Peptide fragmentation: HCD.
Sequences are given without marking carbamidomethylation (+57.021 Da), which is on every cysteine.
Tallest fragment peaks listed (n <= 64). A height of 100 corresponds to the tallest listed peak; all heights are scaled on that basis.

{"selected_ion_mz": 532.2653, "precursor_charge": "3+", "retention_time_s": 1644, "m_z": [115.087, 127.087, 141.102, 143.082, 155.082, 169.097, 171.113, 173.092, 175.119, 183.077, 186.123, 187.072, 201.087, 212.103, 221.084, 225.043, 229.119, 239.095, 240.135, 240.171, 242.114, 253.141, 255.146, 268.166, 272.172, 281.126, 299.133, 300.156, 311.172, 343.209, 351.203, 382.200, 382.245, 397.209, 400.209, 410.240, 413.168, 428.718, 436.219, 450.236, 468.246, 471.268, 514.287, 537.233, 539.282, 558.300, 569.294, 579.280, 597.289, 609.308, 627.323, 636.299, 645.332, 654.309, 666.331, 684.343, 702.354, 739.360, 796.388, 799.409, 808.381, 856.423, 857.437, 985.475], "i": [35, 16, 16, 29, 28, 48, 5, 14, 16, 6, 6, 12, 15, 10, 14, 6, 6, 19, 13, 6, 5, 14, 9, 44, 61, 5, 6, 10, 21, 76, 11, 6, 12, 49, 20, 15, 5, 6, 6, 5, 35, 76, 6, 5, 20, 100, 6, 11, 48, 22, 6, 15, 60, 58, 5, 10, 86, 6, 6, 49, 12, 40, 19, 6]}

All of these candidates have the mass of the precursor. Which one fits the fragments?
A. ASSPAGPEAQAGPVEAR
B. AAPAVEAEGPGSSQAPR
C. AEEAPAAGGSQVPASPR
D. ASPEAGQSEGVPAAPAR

B, i.e. AAPAVEAEGPGSSQAPR.

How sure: 99%
Assigned peaks:
* 115.087 = a2
* 127.087 = GP-28 internal
* 141.102 = AP-28 internal
* 143.082 = b2
* 155.082 = GP internal
* 169.097 = AP internal
* 171.113 = AV internal
* 173.092 = EA-28 internal
* 175.119 = y1
* 183.077 = EA-18 internal
* 187.072 = EG internal
* 201.087 = EA internal
* 212.103 = GPG internal
* 229.119 = VE internal
* 240.135 = b3
* 242.114 = PGS internal
* 255.146 = y2-17
* 268.166 = PAV internal
* 272.172 = y2
* 299.133 = GPGS internal
* 300.156 = AVE internal
* 311.172 = b4
* 343.209 = y3
* 382.245 = a5
* 397.209 = PAVE internal
* 400.209 = y8(2+)
* 410.240 = b5
* 428.718 = y9(2+)
* 468.246 = PAVEA internal
* 471.268 = y4
* 539.282 = b6
* 558.300 = y5
* 597.289 = PAVEAE internal
* 627.323 = y6-18
* 645.332 = y6
* 684.343 = y7-18
* 702.354 = y7
* 739.360 = b8
* 796.388 = b9
* 799.409 = y8
* 856.423 = y9
* 985.475 = y10